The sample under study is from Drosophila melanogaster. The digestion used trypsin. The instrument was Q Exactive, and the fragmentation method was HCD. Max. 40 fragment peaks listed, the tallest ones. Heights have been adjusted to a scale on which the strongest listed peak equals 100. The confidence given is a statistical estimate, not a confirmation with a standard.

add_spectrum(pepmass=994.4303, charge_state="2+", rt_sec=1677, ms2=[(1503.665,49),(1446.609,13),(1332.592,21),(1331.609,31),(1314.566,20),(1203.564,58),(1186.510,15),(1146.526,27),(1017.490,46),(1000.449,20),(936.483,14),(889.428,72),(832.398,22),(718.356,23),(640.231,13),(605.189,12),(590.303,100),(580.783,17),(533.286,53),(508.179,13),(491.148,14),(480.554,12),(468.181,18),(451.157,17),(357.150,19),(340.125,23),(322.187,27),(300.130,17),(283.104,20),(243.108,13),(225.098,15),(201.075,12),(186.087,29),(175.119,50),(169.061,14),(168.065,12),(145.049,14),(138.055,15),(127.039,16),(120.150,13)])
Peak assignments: y1 = 175.119; y2 = 322.187; y4 = 533.286; y5 = 590.303; y6 = 718.356; y7 = 832.398; y8 = 889.428; y9 = 1017.490; y10 = 1146.526; y11 = 1203.564; y12 = 1331.609; y13 = 1446.609; y14 = 1503.665; b2 = 186.087; b3 = 243.108; b4 = 357.150; y9-17 = 1000.449; y11-17 = 1186.510; y12-17 = 1314.566; b2-17 = 169.061; b3-18 = 225.098; b4-17 = 340.125; b5-17 = 468.181; b7-17 = 640.231; internal QGN = 300.130
Ranking:
1) GQGNQGDQGEQGNQGPNFR (secure, 99%)
Modified residues: none
Molecular formula: C78H118N30O32
Mass error: -3.4 ppm
Backbone bonds with an ion: 16 of 18
Neutral mass: 1986.846 Da
Stretches of unproven order: G1-Q2, P16-N17